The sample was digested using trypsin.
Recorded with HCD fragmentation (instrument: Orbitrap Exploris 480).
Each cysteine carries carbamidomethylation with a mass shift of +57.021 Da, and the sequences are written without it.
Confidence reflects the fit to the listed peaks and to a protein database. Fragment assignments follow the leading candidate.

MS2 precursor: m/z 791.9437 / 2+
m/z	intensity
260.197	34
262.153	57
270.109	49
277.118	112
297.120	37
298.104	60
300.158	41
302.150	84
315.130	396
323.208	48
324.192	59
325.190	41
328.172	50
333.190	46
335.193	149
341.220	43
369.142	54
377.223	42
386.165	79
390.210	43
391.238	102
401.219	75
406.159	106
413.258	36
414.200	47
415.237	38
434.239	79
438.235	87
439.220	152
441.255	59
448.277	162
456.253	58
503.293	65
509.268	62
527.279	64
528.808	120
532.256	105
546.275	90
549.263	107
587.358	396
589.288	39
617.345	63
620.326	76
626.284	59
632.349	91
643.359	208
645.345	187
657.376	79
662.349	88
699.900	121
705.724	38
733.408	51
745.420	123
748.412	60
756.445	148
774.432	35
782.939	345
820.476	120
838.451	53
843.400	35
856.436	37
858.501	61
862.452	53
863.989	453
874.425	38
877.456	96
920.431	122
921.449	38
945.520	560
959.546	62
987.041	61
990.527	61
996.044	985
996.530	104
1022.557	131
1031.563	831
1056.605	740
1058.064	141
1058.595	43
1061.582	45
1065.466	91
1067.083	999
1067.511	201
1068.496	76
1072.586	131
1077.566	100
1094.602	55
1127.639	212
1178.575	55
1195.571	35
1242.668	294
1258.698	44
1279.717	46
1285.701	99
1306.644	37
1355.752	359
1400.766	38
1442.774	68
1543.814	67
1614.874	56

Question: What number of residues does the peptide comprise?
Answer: Length: 14 residues.

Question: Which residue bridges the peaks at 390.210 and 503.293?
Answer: For a gap of 113.083, the match is leucine or isoleucine (L/I), with residue mass 113.084.

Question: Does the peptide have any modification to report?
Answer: Nope.

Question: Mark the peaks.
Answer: 262.153 = y2 +SR, 390.210 = y3 +Q, 503.293 = y4 +L, 745.420 = y6 +LE, 858.501 = y7 +L, 959.546 = y8 +T, 1056.605 = y9 +P, 528.808 = y9++, 1127.639 = y10 +A, 1242.668 = y11 +D, 1355.752 = y12 +L, 341.220 = b3 +QVL, 456.253 = b4 +D, 527.279 = b5 +A, 838.451 = b8 +PTL, 323.208 = b3-H2O, 324.192 = b3-NH3, 438.235 = b4-H2O, 439.220 = b4-NH3, 509.268 = b5-H2O, 782.939 = precursor-H2O++, 300.158 = int. LDA

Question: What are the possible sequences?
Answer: {"QVLDAPTLLELQSR": "confident"}
Likely co-fragmented peptide: DQAATYSQLLGRPIEIGDISTK, charge 3, m/z 792.75; its peaks: 315.130 = b3, 335.193 = y3, 386.165 = b4, 448.277 = y4, 620.326 = y6, 733.408 = y7, 862.452 = y8, 1072.586 = y10